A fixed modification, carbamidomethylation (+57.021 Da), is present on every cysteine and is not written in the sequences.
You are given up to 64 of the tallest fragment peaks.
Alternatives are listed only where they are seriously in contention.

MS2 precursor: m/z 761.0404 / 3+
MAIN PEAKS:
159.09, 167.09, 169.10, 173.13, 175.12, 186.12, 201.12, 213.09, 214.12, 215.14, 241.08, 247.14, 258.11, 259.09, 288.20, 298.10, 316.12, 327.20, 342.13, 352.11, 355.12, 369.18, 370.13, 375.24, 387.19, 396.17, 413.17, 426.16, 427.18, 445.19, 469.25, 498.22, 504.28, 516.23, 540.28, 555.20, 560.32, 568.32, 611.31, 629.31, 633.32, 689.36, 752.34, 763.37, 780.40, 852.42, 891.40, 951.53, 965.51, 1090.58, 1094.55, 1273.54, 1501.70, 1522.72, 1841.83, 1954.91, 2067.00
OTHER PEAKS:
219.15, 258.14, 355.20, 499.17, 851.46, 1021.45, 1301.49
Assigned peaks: immonium W 159.09; a2 186.12; y2-NH3 201.12; b2 214.12; b3 327.20; y3 355.20; y4 469.25; y5 568.32; y7-NH3 763.37; y7 780.40; b13 1501.70; y16 1841.83; y17 1954.91
Candidates, best first:
1. NVIIWGN(+0.98)HSSTQYPDVNHAK: very low, 25%
2. NVIIWGNHSSTQYPDVNHAK as its M+1 isotope: very low, 20%
3. NVIIWGNHSSTQ(+0.98)YPDVNHAK: very low, 15%
Measured neutral mass: 2280.099 Da

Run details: The sample derives from Mus musculus. Sample conditions: strain: NOD; material: pancreatic islets. The sample was digested using trypsin. Recorded on timsTOF. Note that fragments of known charge are reported as if singly charged.